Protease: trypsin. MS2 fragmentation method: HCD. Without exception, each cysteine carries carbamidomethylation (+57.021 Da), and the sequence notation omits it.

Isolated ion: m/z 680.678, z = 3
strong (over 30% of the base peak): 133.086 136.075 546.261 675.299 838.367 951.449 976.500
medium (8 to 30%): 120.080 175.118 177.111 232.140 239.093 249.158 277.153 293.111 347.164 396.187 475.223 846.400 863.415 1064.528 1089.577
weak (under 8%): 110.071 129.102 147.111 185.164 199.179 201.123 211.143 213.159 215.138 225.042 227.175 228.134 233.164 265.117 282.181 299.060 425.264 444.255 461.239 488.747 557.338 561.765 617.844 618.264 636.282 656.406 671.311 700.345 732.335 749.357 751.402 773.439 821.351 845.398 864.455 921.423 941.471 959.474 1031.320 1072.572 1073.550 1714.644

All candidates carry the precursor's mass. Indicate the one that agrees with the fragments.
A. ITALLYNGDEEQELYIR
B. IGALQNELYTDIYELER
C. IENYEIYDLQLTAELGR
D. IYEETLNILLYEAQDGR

Candidate D. Matches (b and y ions) = 2 for A, 1 for B, 3 for C and 15 for D.

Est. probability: 0.99
Peak annotations:
- y1, 175.118
- y2, 232.140
- y3, 347.164
- y4, 475.223
- y5, 546.261
- y6, 675.299
- y7, 838.367
- y8, 951.449
- y9, 1064.528
- b2, 277.153
- b5, 636.282
- b6, 749.357
- b7, 863.415
- b8, 976.500
- b9, 1089.577
- y5-NH3 2+, 265.117
- y7-NH3, 821.351
- b7-H2O, 845.398
- b8-NH3, 959.474
- a2, 249.158
- int IL-CO, 199.179
- int TL, 215.138
- int IL, 227.175
- int LN, 228.134
- int YE, 293.111
- imm. Y, 136.075